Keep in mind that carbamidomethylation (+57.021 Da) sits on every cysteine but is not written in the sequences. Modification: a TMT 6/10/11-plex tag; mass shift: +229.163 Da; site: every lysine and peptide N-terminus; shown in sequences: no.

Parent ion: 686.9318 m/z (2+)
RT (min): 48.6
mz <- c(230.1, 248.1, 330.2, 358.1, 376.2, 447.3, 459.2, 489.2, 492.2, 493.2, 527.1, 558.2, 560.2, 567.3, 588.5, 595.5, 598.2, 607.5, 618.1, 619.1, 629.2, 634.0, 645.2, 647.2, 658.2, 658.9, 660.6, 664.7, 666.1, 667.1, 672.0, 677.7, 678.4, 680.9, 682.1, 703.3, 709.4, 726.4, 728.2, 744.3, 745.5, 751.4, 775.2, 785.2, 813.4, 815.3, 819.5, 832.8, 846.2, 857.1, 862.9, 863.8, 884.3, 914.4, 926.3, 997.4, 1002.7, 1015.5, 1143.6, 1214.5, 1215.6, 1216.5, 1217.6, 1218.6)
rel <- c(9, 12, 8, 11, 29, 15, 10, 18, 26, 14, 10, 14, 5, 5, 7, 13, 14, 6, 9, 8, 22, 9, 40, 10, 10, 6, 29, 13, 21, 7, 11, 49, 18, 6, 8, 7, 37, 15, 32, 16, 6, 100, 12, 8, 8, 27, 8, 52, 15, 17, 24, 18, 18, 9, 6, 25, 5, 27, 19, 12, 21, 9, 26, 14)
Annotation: 376.2 y1 +K | 489.2 y2 +L | 645.2 y4 +GV | 815.3 y6 +LG | 914.4 y7 +V | 558.2 b3 +NDV | 728.2 b5 +LG | 785.2 b6 +G | 884.3 b7 +V | 997.4 b8 +L | 358.1 y1-H2O | 677.7 parent-H2O^2
Best match: NDVLGGVLK (likely, 80%) or PSLAQSIAK (long shot, 10%)
The evidence is split between these peptides.
Observed mass: 1371.849 Da

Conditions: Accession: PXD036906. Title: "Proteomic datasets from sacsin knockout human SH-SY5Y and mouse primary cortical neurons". Organism: Mus musculus. Protein cleavage by trypsin. Fragmentation method: CID. Fragments were measured at unit resolution, so match them within 0.5 m/z.